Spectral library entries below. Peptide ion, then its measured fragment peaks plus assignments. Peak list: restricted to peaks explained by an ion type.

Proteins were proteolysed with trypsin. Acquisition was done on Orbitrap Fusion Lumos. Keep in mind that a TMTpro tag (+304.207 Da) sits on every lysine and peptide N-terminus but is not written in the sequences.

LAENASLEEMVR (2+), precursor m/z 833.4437
175.119 40 = y1
305.214 22 = cleaved tag
390.304 32 = a1
405.227 44 = y3
418.299 71 = b1
489.336 29 = b2
534.269 50 = y4
618.379 24 = b3
663.311 12 = y5
732.421 18 = b4
803.458 23 = b5
824.439 16 = prec-H2O²⁺
824.931 21 = prec-NH3²⁺
863.428 17 = y7
872.480 15 = b6-H2O
890.490 35 = b6
934.464 22 = y8
1003.573 15 = b7
1048.507 57 = y9
1132.618 21 = b8
1177.547 30 = y10
1248.586 100 = y11
1261.660 24 = b9
1392.699 11 = b10
How sure: 0.99

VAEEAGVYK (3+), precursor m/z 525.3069
136.075 25 = immonium Y
201.087 3 = internal AE
241.081 2 = internal EE-H2O
259.092 3 = internal EE
299.181 2 = y2-NH3²⁺
305.213 8 = cleaved tag
307.694 8 = y2²⁺
367.205 12 = y7³⁺
376.286 7 = a1
404.282 32 = b1
451.319 77 = y1
475.319 27 = b2
576.366 4 = a3
604.361 43 = b3
614.382 100 = y2
705.408 7 = a4
713.449 3 = y3
715.392 5 = b4-H2O
733.403 59 = b4
770.473 8 = y4
804.439 18 = b5
843.448 3 = b6-H2O
861.461 63 = b6
932.532 4 = a7
960.532 4 = b7
How sure: 0.99

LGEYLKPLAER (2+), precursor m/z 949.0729
305.215 62 = cleaved tag
390.304 50 = a1
418.300 87 = b1
585.335 92 = y5
604.362 72 = b3
656.910 56 = b6²⁺
767.428 34 = b4
797.500 26 = b9²⁺
880.511 41 = b5
940.558 70 = prec-NH3²⁺
1017.640 46 = y6
1130.732 42 = y7
1293.789 100 = y8
1312.815 56 = b6
1479.851 86 = y10
1723.030 54 = b10
How sure: 0.99

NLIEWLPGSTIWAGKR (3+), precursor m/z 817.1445
159.091 17 = immonium W
419.257 20 = b1
504.345 7 = a2
532.340 29 = b2
645.424 24 = b3
647.414 4 = y3-NH3
664.439 4 = y3
688.900 49 = y10²⁺
735.479 4 = y4
745.442 11 = y11²⁺
774.466 57 = b4
811.141 4 = prec-H2O³⁺
811.469 8 = prec-NH3³⁺
838.480 8 = y12²⁺
903.000 7 = y13²⁺
904.528 4 = y5-NH3
921.558 10 = y5
932.551 8 = a5
959.545 8 = y14²⁺
960.545 32 = b5
1034.641 4 = y6
1073.628 29 = b6
1279.739 6 = y9
1359.767 8 = y10-NH3
1376.793 100 = y10
1489.876 12 = y11
1675.954 9 = y12
1805.000 9 = y13
How sure: 0.99